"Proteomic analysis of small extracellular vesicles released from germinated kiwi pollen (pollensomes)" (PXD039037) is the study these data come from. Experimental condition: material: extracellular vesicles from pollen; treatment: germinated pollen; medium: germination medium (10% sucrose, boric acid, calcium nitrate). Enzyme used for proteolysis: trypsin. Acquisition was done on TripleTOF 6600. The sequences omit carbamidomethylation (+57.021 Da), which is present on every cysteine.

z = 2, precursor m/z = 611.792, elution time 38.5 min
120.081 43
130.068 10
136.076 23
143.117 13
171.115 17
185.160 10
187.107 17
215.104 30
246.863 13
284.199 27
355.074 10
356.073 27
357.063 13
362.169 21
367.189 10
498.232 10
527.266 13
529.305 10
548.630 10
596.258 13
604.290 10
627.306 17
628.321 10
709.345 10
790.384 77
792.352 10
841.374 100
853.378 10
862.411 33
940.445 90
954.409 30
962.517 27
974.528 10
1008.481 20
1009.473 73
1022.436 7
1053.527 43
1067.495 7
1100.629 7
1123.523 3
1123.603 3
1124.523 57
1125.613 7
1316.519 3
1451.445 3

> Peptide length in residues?
Number of residues: 10.

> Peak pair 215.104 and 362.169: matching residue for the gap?
A residue mass of 147.068, that of phenylalanine (F), matches the observed gap of 147.065.

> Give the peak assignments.
120.081 is imm F | 136.076 is imm Y | 187.107 is a2 | 215.104 is b2 | 362.169 is b3 | 627.306 is y5 | 790.384 is y6 | 1008.481 is y8 | 1123.523 is y9

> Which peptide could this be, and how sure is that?
1) VDFAYGFFEK | confident

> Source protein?
60S ribosomal protein (CEY00_Acc04974, A0A2R6RNY5), residues 195 to 204; it is shared, with other genes numbering 1.

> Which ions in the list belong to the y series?
y5, y6, y8 and y9.

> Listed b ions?
b2 and b3.

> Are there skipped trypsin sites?
No missed cleavages.